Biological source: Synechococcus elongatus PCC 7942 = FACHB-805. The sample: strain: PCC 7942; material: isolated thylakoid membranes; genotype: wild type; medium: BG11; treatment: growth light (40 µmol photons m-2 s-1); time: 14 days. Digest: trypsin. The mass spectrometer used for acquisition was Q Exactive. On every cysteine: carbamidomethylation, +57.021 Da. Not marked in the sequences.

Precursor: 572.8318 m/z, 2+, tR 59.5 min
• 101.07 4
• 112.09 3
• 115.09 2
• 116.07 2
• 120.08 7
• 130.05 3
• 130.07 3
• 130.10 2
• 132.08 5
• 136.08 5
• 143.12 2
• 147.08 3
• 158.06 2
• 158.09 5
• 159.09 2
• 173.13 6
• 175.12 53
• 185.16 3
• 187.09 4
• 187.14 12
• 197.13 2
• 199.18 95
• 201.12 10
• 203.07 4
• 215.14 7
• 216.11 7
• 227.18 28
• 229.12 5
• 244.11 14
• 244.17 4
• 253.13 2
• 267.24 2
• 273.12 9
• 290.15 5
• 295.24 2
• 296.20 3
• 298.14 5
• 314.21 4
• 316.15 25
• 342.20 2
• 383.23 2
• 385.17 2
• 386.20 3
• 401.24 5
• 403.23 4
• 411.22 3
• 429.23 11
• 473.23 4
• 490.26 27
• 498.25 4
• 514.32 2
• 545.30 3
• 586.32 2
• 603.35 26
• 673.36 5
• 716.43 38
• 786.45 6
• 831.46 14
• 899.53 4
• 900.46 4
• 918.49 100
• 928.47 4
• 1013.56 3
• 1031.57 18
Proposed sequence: ILSDLLSIDR (confident, 99%)
Modifications: none
Molecular formula: C50H89N13O17
Precursor mass error: -0.8 ppm
Cleavages seen: 9 of 9
Source protein: N-acetylmuramic acid 6-phosphate etherase (murQ, O33701)
Neutral mass: 1143.649 Da
Order not shown by the fragments: none
What each peak is: 112.09 -> immonium R-NH3, 158.09 -> y1-NH3, 173.13 -> internal LS-CO, 175.12 -> y1, 199.18 -> a2, 201.12 -> internal LS, 203.07 -> internal SD, 227.18 -> b2, 229.12 -> internal DL, 273.12 -> y2-NH3, 290.15 -> y2, 296.20 -> b3-H2O, 298.14 -> internal LSD-H2O, 314.21 -> b3, 316.15 -> internal LSD, 342.20 -> internal DLL, 386.20 -> y3-NH3, 401.24 -> a4, 403.23 -> y3, 411.22 -> b4-H2O, 429.23 -> b4, 473.23 -> y4-NH3, 490.26 -> y4, 586.32 -> y5-NH3, 603.35 -> y5, 716.43 -> y6, 831.46 -> y7, 918.49 -> y8, 1013.56 -> y9-H2O, 1031.57 -> y9